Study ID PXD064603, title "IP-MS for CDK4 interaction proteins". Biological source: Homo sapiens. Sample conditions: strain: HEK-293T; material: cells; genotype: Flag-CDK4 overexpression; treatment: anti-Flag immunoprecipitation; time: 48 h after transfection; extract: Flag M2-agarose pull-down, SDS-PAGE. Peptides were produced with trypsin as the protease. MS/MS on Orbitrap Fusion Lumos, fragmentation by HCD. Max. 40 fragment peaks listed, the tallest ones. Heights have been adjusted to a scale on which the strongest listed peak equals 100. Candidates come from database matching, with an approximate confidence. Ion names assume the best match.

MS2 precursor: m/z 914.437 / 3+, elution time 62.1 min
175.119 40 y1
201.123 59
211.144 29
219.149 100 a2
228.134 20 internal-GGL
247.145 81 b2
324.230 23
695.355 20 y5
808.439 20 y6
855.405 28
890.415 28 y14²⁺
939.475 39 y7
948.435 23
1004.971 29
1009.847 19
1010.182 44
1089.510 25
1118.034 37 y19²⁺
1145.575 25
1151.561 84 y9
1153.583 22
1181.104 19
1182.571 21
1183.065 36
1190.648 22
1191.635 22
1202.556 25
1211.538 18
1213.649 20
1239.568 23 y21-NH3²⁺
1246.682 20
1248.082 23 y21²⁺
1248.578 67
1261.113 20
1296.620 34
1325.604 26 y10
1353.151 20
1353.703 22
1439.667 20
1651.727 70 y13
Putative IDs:
- FVMEGGLLDKPDNC[Propionamide]PDMLFELMR: 0.90
Elemental formula: C120H189N29O36S4; Intensity explained: 46%; Bond coverage: 10 of 22; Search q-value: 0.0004; From protein: Insulin-like growth factor 1 receptor (IGF1R, P08069); Taxon: Homo sapiens; Precursor neutral mass: 2740.289 Da; Order not shown by the fragments: F1-V2, M3-E4, G5-D9, P11-N13, P15-D16, F19-M22